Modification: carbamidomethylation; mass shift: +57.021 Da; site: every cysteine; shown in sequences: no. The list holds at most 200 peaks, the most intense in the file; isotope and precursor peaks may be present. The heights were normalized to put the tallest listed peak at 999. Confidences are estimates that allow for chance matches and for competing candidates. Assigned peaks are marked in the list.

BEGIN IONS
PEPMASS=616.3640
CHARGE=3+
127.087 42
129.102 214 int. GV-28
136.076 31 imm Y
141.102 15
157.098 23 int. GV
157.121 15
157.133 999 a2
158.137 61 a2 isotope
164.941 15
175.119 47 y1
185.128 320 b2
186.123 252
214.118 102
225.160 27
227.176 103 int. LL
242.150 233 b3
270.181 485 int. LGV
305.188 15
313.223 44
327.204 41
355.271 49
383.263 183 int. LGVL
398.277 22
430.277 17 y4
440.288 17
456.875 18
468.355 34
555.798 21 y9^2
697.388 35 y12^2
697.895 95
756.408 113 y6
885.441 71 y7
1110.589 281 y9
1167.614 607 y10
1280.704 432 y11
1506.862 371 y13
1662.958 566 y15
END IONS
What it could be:
- ALGVLLLGPKEYYALAR - 0.99
Modifications: none; Chemical formula: C88H143N21O22; Calculated mass: 1846.0717 Da; Mass error: -0.8 ppm; Matched intensity: 87%; Bond coverage: 11 of 16; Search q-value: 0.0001; From protein: Probable tRNA pseudouridine synthase B (truB, A0A060HG65)

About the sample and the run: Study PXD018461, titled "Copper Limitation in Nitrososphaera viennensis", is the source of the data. The analysed material came from Nitrososphaera viennensis EN76. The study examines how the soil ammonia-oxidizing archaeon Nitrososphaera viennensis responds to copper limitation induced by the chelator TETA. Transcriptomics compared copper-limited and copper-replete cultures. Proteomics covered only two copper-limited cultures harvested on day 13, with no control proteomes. The sample: strain: EN76; material: cells; treatment: copper limitation (TETA chelator); time: 13 days; extract: TRIzol protein extract. Peptides were produced with trypsin as the protease. Mass spectrometer used: Q Exactive Plus. Charge deconvolution was applied to those fragments whose charge was readable.